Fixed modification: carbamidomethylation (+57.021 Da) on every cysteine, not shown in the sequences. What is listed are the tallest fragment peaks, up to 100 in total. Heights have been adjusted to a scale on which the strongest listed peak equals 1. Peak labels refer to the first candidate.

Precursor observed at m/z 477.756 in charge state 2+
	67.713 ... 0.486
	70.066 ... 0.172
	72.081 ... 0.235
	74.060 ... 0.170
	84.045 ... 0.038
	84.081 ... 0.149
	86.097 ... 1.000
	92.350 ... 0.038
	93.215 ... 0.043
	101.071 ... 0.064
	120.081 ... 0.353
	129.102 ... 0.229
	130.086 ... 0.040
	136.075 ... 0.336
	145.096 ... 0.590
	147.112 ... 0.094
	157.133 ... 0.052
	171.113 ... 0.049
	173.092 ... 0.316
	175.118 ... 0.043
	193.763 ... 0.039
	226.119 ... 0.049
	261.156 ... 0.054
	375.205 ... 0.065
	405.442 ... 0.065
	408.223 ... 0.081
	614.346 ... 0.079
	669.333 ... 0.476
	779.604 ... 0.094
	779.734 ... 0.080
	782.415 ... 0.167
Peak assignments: 147.112 y_1 +K, 261.156 y_2 +N, 408.223 y_3 +F, 669.333 y_5 +FN, 782.415 y_6 +I, 173.092 b_2 +TA, 129.102 y_1-18, 130.086 y_1-17, 74.060 a_1, 145.096 a_2, 84.081 imm. K-17, 86.097 imm. L/I, 120.081 imm. F
Suggested sequence: TAIFNFNK (confidence 99%)
Molecular formula: C45H67N11O12 | Calculated mass: 953.4971 Da | Cleavages seen: 5 of 7 | Protein: Uncharacterized protein (GSPATT00023059001, A0E3L9) | Residues: 247-254 | Organism: Paramecium tetraurelia

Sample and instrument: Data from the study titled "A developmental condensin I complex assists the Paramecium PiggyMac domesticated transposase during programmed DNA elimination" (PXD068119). The analysed material came from Paramecium tetraurelia. Proteolysis was carried out with trypsin. MS/MS acquired on timsTOF Pro 2.